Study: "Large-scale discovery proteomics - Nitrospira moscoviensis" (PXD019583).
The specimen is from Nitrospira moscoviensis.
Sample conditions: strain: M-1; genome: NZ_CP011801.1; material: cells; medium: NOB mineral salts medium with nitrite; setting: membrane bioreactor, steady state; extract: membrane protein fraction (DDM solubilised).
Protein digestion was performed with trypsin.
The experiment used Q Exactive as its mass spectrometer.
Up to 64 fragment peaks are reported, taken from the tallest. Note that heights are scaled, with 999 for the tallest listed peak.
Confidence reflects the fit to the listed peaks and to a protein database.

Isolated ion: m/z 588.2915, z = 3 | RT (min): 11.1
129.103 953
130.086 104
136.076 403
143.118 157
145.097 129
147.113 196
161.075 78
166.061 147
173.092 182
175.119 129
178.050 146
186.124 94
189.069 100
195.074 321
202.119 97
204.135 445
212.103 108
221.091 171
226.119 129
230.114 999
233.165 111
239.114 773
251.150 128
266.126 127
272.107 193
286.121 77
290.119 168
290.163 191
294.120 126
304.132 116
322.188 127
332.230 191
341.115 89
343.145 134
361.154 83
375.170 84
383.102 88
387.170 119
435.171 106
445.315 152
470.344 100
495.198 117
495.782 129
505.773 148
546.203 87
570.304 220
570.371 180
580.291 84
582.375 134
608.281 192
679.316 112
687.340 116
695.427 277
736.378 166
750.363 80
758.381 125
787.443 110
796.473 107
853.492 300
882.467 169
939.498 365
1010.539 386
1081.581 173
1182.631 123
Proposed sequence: TQYGMTAAGGQDHLKGK
Confidence in the match: 99%
Mods: none
Molecular formula: C74H119N23O25S
Precursor error: +3.3 ppm
Intensity explained: 50%
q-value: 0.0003
From protein: Serine-glyoxylate transaminase (sgaA, A0A0K2GGS4)
Position in protein: 315-331
Order taken from the database: T1-Q2, Y3-M5, G10-D12
Marked peaks: 230.114: b2 | 129.103: y1-H2O | 204.135: y2 | 136.076: Imm-Y | 1010.539: y10 | 939.498: y9 | 147.113: y1 | 272.107: internal GMT-H2O | 332.230: y3 | 1081.581: y11 | 882.467: y8 | 290.119: internal GMT | 445.315: y4 | 505.773: y10^2+ | 582.375: y5 | 758.381: y15-H2O^2+ | 1182.631: y12 | 304.132: internal MTA | 212.103: b2-H2O | 130.086: y1-NH3 | 202.119: a2 | 186.124: y2-H2O | 375.170: b3-H2O | 361.154: internal GMTA | 286.121: internal MTA-H2O